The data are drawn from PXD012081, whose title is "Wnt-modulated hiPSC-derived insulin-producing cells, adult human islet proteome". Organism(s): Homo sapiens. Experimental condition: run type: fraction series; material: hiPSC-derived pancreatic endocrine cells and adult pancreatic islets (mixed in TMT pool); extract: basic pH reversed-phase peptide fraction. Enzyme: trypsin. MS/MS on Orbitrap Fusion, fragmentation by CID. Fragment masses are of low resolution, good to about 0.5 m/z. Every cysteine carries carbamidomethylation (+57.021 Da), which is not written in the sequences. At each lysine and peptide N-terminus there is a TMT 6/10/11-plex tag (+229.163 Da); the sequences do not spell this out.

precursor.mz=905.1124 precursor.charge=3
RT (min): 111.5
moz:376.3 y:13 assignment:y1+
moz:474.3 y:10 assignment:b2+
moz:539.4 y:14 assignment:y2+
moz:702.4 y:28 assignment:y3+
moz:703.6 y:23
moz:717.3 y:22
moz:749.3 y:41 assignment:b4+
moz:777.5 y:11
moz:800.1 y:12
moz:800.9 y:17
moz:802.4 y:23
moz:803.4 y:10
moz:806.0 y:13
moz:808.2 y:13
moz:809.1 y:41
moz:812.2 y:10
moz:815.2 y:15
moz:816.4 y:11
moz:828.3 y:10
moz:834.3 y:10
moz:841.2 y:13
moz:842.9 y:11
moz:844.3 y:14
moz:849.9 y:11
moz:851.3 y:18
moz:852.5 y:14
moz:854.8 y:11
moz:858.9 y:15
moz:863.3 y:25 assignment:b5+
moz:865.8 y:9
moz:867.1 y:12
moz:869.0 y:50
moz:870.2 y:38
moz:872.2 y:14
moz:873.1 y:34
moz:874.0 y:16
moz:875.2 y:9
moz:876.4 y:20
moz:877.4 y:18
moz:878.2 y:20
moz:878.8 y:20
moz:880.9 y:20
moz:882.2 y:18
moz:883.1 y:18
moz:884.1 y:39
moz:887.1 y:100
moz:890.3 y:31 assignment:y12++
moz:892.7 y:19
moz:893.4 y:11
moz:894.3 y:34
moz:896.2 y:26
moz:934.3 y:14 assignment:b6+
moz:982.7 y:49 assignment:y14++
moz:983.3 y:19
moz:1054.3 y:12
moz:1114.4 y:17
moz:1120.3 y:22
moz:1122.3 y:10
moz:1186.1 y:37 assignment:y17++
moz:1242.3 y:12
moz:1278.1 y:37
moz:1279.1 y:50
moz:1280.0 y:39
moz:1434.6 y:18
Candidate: LMCDNAMTYNRPDTVYYK (prob. 99%)
Source protein: Bromodomain-containing protein 9 (BRD9, Q9H8M2)
Residues: 207-224
Organism: Homo sapiens
Neutral mass: 2712.315 Da
Stretches of unproven order: C3-D4, M7-V15